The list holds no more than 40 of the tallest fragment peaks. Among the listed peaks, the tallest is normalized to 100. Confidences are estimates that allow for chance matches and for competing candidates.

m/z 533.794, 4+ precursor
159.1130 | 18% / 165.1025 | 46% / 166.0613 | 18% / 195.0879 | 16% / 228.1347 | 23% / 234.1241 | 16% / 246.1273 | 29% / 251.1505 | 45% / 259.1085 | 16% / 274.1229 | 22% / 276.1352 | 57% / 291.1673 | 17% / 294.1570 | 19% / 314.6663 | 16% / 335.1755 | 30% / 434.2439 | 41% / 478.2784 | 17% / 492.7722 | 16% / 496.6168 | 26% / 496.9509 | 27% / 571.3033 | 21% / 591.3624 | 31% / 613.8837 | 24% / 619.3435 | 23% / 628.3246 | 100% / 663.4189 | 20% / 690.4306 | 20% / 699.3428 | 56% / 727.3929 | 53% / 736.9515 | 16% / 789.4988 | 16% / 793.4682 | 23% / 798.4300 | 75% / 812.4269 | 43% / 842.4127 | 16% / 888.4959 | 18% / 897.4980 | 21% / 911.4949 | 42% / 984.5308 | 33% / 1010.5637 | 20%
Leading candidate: FQMKKVLC[Carbamidomethyl]LSVAVGHVGMK
Reliability: 99%
Close rivals: n/a
Modifications: carbamidomethylation on C8
Monoisotopic mass: 2131.1468 Da
Share of listed intensity explained: 50%
Bonds covered: 9 of 18
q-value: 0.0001
Protein match: Large ribosomal subunit protein uL1 (RpL10Ab, Q9VTP4)
Taxon: Drosophila melanogaster
Neutral mass: 2131.147 Da
Peak identities:
159.1130 | 18% [?] / 165.1025 | 46% [?] / 166.0613 | 18% [?] / 195.0879 | 16% [int GH] / 228.1347 | 23% [int AVG] / 234.1241 | 16% [?] / 246.1273 | 29% [int LC[Carbamidomethyl]-CO] / 251.1505 | 45% [?] / 259.1085 | 16% [b2-NH3] / 274.1229 | 22% [int LC[Carbamidomethyl]] / 276.1352 | 57% [b2] / 291.1673 | 17% [?] / 294.1570 | 19% [int VGH] / 314.6663 | 16% [y6 2+] / 335.1755 | 30% [y3] / 434.2439 | 41% [y4] / 478.2784 | 17% [?] / 492.7722 | 16% [y10 2+] / 496.6168 | 26% [?] / 496.9509 | 27% [?] / 571.3033 | 21% [y5] / 591.3624 | 31% [?] / 613.8837 | 24% [?] / 619.3435 | 23% [?] / 628.3246 | 100% [y6] / 663.4189 | 20% [?] / 690.4306 | 20% [?] / 699.3428 | 56% [?] / 727.3929 | 53% [y7] / 736.9515 | 16% [?] / 789.4988 | 16% [?] / 793.4682 | 23% [?] / 798.4300 | 75% [y8] / 812.4269 | 43% [?] / 842.4127 | 16% [?] / 888.4959 | 18% [?] / 897.4980 | 21% [y9] / 911.4949 | 42% [?] / 984.5308 | 33% [y10] / 1010.5637 | 20% [?]

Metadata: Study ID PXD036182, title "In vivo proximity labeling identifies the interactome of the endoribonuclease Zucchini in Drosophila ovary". The biological source of the sample is Drosophila melanogaster. Conditions of this sample: material: ovary; genotype: transgenic Zucchini-TurboID; treatment: bait: Zucchini-TurboID; extract: streptavidin-enriched biotinylated peptides. Cleaved with trypsin. The measurements used Orbitrap Eclipse as the mass spectrometer and HCD for fragmentation.